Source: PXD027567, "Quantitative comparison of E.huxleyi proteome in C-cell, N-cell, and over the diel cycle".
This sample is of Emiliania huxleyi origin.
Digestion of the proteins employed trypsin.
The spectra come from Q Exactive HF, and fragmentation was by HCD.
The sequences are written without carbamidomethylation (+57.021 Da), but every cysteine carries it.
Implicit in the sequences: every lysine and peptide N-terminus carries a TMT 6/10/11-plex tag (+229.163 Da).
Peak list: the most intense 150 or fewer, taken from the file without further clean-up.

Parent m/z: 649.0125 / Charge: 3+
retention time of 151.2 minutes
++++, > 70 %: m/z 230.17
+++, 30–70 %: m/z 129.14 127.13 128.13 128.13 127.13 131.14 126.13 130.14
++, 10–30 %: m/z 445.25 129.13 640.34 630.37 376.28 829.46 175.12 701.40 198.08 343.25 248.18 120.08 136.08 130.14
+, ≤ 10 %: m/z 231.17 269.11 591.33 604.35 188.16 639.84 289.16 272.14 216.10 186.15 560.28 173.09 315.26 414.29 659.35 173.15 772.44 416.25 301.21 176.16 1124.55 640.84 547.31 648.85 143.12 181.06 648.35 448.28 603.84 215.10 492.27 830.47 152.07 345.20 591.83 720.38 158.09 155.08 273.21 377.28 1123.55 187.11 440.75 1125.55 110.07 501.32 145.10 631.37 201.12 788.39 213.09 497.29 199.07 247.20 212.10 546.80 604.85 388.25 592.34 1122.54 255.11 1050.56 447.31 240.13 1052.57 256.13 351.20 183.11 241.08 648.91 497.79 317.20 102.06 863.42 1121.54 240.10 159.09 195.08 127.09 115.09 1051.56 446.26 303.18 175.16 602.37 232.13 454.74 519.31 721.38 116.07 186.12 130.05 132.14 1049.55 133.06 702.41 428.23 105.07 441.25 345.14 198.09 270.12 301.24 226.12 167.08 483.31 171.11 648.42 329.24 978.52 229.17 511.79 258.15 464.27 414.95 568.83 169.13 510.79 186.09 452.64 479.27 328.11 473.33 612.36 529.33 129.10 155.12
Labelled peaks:
  102.06 imm. E
  126.13 reporter ion
  127.13 reporter ion
  127.13 reporter ion
  128.13 reporter ion
  128.13 reporter ion
  129.13 reporter ion
  129.14 reporter ion
  130.14 reporter ion
  130.14 reporter ion
  131.14 reporter ion
  132.14 reporter ion 13C
  158.09 y(1)-17
  175.12 y(1)
  230.17 whole tag
  231.17 whole tag 13C
  240.13 int(GLS-18)
  258.15 int(GLS)
  272.14 y(2)-17
  289.16 y(2)
  315.26 a(1)
  343.25 b(1)
  345.14 int(SQE)
  414.29 b(2)
  428.23 y(4)-17
  445.25 y(4)
  446.26 y(4) 13C
  473.33 a(3)
  483.31 b(3)-18
  501.32 b(3)
  560.28 y(5)
  602.37 a(4)
  612.36 b(4)-18
  630.37 b(4)
  631.37 b(4) 13C
  659.35 y(6)
  701.40 b(5)
  702.41 b(5) 13C
  772.44 b(6)
  788.39 y(7)
  829.46 b(7)
  830.47 b(7) 13C
Top hit: LASEAAGLSQEVDGVNR
Chance of being right: 99%
Also possible: nothing close
PTMs: only the fixed ones
Share of listed intensity explained: 61%
From protein: Pre-mRNA-splicing factor SPF27 (EMIHUDRAFT_233271, R1F9H9)
Order not fixed by the main ion series: L8-Q10, G14-V15